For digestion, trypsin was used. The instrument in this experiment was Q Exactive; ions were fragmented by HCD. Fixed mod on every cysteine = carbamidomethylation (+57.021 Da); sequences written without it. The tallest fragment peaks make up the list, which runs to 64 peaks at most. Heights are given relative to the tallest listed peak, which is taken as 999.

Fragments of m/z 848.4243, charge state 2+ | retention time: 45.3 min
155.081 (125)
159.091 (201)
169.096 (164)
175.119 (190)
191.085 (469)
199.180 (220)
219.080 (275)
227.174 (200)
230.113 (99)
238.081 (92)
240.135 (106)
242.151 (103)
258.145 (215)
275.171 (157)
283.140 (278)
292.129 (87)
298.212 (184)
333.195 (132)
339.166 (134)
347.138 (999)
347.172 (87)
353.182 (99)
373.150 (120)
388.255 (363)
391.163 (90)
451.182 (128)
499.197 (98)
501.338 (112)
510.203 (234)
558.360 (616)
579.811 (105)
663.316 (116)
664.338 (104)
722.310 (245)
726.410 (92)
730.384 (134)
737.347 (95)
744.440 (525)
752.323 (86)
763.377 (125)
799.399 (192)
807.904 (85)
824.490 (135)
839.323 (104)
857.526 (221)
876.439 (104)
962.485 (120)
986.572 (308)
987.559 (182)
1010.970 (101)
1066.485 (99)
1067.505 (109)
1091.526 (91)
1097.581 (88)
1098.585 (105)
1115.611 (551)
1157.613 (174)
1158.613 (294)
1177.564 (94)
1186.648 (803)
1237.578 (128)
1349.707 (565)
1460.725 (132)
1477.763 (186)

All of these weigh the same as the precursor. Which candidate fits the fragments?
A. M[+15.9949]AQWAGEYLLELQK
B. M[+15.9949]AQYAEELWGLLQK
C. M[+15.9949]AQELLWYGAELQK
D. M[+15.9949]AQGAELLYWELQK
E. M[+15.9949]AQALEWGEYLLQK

M[+15.9949]AQYAEELWGLLQK, labeled B.

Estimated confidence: 0.99
Fragment matches:
| m/z | ion |
|---|---|
| 347.138 | b3 |
| 1186.648 | y10 |
| 558.360 | y5 |
| 1349.707 | y11 |
| 1115.611 | y9 |
| 744.440 | y6 |
| 191.085 | a2 |
| 388.255 | y3 |
| 986.572 | y8 |
| 283.140 | b3-64 |
| 219.080 | b2 |
| 510.203 | b4 |
| 857.526 | y7 |
| 199.180 | int LL-28 |
| 258.145 | y2-17 |
| 159.091 | imm W |
| 227.174 | int LL |
| 1477.763 | y12 |
| 275.171 | y2 |
| 730.384 | y12-18^2+ |
| 155.081 | b2-64 |
| 501.338 | y4 |
| 1098.585 | y9-17 |
| 839.323 | b7 |
| 242.151 | int LQ |
| 292.129 | int QY |